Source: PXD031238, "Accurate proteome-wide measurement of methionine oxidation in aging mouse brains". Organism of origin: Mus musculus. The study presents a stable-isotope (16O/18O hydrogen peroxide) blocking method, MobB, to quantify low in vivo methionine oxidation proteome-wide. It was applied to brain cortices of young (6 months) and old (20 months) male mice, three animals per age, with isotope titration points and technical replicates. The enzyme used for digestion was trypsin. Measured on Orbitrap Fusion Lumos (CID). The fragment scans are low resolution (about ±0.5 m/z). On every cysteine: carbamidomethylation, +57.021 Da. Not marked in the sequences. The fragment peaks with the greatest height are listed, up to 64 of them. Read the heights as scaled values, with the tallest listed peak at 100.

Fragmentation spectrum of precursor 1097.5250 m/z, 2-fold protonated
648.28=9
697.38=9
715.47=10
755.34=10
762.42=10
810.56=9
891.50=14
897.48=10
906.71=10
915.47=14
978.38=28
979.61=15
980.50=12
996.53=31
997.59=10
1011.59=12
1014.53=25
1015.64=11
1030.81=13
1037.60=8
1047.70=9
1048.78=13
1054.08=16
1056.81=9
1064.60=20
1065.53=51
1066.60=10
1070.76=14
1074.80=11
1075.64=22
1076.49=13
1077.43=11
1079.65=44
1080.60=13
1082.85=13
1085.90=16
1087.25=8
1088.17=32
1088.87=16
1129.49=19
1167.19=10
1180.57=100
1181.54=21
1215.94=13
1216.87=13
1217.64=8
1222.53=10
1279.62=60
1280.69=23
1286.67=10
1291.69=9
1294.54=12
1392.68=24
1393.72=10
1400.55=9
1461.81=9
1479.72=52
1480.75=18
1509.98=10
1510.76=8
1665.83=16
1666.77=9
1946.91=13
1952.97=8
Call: IQSEAWSLVDSSENSEAITK 99%
Modifications: none | Formula: C93H148N24O37 | Calculated mass: 2193.0437 Da | Precursor mass error: -3.8 ppm | Cleavages seen: 12 of 19 | From protein: Aftiphilin (Aftph, Q80WT5) | Organism: Mus musculus | Measured neutral mass: 2193.035 Da | Order not fixed by the main ion series: I1-Q2, S3-A5, S15-I18, T19-K20
Interpreted peaks:
648.28=9 = y6
697.38=9 = b6-H2O
715.47=10 = b6
755.34=10 = ?
762.42=10 = y7
810.56=9 = ?
891.50=14 = y8
897.48=10 = b8-H2O
906.71=10 = ?
915.47=14 = b8
978.38=28 = y9
979.61=15 = ?
980.50=12 = ?
996.53=31 = b9-H2O
997.59=10 = ?
1011.59=12 = ?
1014.53=25 = b9
1015.64=11 = b9 isotope
1030.81=13 = ?
1037.60=8 = ?
1047.70=9 = ?
1048.78=13 = ?
1054.08=16 = ?
1056.81=9 = ?
1064.60=20 = ?
1065.53=51 = y10
1066.60=10 = y10 isotope
1070.76=14 = ?
1074.80=11 = ?
1075.64=22 = ?
1076.49=13 = ?
1077.43=11 = ?
1079.65=44 = ?
1080.60=13 = ?
1082.85=13 = ?
1085.90=16 = ?
1087.25=8 = ?
1088.17=32 = p-H2O^2+
1088.87=16 = ?
1129.49=19 = b10
1167.19=10 = ?
1180.57=100 = y11
1181.54=21 = y11 isotope
1215.94=13 = ?
1216.87=13 = ?
1217.64=8 = ?
1222.53=10 = ?
1279.62=60 = y12
1280.69=23 = y12 isotope
1286.67=10 = b12-NH3
1291.69=9 = ?
1294.54=12 = ?
1392.68=24 = y13
1393.72=10 = y13 isotope
1400.55=9 = ?
1461.81=9 = ?
1479.72=52 = y14
1480.75=18 = y14 isotope
1509.98=10 = ?
1510.76=8 = ?
1665.83=16 = y15
1666.77=9 = y15 isotope
1946.91=13 = b18
1952.97=8 = y18